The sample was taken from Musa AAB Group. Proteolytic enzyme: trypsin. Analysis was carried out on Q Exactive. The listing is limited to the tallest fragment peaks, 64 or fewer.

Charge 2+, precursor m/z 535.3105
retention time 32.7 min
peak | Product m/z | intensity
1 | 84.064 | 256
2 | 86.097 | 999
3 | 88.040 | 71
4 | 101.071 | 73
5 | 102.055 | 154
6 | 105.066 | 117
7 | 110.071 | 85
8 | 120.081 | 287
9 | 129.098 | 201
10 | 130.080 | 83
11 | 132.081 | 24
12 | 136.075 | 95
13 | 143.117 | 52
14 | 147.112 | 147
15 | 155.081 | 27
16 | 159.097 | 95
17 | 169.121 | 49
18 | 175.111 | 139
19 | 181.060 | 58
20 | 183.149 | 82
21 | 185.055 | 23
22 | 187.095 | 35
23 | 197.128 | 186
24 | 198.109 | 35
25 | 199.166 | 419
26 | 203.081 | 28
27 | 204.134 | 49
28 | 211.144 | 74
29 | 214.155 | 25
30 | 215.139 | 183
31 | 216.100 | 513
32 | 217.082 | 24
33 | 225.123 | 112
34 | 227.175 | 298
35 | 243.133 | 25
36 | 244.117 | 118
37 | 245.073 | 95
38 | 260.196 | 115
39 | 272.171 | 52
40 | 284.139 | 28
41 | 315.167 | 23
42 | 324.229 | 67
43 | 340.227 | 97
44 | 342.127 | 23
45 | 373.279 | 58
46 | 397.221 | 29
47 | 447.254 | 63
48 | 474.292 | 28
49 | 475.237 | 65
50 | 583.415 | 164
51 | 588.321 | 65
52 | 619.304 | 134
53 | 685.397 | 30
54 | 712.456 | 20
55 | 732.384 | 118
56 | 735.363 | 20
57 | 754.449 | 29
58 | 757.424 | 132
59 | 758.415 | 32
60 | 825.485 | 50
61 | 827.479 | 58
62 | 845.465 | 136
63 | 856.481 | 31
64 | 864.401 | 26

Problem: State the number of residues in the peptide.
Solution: 9 residues in total.

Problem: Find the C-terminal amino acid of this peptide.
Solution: Residue: lysine (K).

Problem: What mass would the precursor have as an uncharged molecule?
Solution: Subtract 1.00728 from the m/z and multiply the result by 2: 1068.606 Da.

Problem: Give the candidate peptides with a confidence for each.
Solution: {"ELDEPIILK": "confident, 99%"}

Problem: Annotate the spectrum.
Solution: 86.097 is imm(L/I), 215.139 is a2, 583.415 is y5, 102.055 is a1, 147.112 is y1, 260.196 is y2, 225.123 is b2-H2O, 88.040 is imm(D), 324.229 is int. PII, 373.279 is y3, 827.479 is y7, 243.133 is b2, 342.127 is int. DEP, 712.456 is y6

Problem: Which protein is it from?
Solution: (wild Malaysian banana) hypothetical protein (GSMUA_320340.1, A0A804KXA5, Musa acuminata), residues 75 to 83; it is shared, with other genes numbering 2.

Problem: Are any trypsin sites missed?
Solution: Count: 0.